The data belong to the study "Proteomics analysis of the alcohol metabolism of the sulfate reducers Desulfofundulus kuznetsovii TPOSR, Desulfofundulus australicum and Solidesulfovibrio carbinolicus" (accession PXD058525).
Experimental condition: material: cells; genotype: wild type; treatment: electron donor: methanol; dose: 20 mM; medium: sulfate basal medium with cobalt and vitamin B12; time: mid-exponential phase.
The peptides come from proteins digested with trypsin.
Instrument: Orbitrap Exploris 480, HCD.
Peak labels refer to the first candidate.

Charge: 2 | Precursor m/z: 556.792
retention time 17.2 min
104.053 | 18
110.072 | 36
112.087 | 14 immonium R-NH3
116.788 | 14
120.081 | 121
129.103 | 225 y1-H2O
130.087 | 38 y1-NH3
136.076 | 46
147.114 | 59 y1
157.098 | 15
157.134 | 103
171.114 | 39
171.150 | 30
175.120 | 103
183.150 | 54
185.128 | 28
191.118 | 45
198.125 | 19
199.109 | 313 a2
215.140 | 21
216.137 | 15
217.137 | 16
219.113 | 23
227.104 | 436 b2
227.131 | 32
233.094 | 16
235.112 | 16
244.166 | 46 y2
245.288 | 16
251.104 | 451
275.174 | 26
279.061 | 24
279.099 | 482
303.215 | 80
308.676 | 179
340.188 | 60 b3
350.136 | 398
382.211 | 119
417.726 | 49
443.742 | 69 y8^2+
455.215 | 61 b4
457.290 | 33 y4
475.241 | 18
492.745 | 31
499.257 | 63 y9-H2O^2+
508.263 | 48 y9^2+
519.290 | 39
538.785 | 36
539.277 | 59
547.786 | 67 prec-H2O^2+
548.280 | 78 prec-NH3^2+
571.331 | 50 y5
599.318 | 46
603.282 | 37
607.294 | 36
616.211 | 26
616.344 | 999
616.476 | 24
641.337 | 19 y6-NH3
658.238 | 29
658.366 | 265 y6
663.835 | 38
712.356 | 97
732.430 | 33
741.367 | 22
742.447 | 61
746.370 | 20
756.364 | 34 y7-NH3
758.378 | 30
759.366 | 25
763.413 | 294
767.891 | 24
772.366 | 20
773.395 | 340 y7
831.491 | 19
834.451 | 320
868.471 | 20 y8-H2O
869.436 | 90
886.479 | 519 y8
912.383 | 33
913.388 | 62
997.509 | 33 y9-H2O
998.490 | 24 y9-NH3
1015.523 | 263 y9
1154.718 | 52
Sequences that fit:
* PELDSNGRPK (secure)
Molecular formula: C46H77N15O17
Calculated monoisotopic mass: 1111.5622 Da
Explained intensity: 38%
Cleavages seen: 8 of 9
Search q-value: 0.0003
Residues whose order the peaks leave open: G7-R8